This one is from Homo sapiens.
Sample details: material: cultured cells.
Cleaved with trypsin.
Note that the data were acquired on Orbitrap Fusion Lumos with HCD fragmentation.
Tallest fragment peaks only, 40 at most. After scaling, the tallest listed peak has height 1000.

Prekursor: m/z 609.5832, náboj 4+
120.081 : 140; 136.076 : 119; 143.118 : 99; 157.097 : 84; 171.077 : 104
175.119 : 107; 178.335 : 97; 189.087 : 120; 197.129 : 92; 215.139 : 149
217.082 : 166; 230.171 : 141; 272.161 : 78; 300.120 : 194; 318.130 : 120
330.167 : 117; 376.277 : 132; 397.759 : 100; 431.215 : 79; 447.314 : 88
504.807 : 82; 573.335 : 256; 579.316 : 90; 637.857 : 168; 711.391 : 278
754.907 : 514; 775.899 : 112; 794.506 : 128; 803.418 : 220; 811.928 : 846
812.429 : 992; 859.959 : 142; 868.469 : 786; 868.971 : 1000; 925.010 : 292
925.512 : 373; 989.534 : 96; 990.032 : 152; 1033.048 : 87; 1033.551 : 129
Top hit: VGLTSEILNSFEHEFLSK[+229.1629]R [almost certain]
Modifications: a TMT 6/10/11-plex tag on K18
Elemental formula: C107[13C]4H176N27[15N]O33
Explained intensity: 90%
Protein match: DNA polymerase alpha subunit B (POLA2, Q14181)
Organism: Homo sapiens
Order taken from the database: V1-G2, L3-T4, E14-K18
Peak identities:
175.119  y1
504.807  y6^2+
573.335  y7^2+
637.857  y8^2+
711.391  y9^2+
754.907  y10^2+
811.928  y11^2+
868.469  y12^2+
579.316  y12^3+
925.010  y13^2+
989.534  y14^2+
1033.048  y15^2+
157.097  b2
803.418  y11-NH3^2+
859.959  y12-NH3^2+
171.077  TS-H2O internal
189.087  TS internal
197.129  LT-H2O internal
215.139  LT internal
217.082  SE internal
272.161  GLT internal
300.120  TSE-H2O internal
318.130  TSE internal
330.167  SEI internal
431.215  LTSE internal
120.081  immonium F
230.171  whole tag
812.429  y11^2+ iso1
868.971  y12^2+ iso1
925.512  y13^2+ iso1
990.032  y14^2+ iso1
1033.551  y15^2+ iso1